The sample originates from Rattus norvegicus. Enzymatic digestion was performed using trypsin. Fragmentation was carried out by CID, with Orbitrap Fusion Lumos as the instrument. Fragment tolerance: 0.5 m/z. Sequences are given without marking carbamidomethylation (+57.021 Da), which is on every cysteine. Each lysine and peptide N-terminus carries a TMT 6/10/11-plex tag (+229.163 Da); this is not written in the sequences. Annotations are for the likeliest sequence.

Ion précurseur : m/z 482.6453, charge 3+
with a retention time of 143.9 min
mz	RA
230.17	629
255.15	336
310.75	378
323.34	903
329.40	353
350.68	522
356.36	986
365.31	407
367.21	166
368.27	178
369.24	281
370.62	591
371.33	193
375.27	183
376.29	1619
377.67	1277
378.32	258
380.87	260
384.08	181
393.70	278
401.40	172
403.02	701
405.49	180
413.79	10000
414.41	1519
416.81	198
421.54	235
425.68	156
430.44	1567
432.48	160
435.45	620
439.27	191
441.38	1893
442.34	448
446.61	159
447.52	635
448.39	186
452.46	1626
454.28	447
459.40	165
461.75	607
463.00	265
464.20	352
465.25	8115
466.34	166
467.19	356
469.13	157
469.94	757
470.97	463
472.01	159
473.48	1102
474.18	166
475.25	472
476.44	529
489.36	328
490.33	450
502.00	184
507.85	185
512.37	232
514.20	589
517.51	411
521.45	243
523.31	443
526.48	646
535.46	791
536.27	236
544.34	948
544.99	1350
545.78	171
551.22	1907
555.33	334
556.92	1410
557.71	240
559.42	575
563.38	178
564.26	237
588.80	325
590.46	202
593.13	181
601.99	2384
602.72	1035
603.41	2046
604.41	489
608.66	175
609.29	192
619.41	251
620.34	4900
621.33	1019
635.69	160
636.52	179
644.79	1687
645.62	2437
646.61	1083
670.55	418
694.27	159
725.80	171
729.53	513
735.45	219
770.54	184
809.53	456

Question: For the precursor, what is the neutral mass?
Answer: The expression (m/z − 1.00728) × 3 evaluates to 1444.914 Da.

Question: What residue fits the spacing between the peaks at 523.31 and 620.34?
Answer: It works out to 97.03, which fits proline (P) (residue mass 97.05).

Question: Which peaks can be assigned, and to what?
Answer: y1 +K = 376.29; y2 +F = 523.31; y3 +P = 620.34; y4 +D = 735.45; b3 +VII = 555.33; b4²⁺ +R = 356.36; b5²⁺ +D = 413.79; y3-NH3 = 603.41; y3-NH3 isotope = 604.41; y3 isotope = 621.33

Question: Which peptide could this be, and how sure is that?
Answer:
  VIIRDPFK, probability 99%

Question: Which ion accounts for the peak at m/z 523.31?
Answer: At m/z 523.31: y2, corresponding to the last 2 residues (FK), charge 1+.

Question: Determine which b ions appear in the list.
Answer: b3, b4 and b5.

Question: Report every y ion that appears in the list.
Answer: y1, y2, y3 and y4.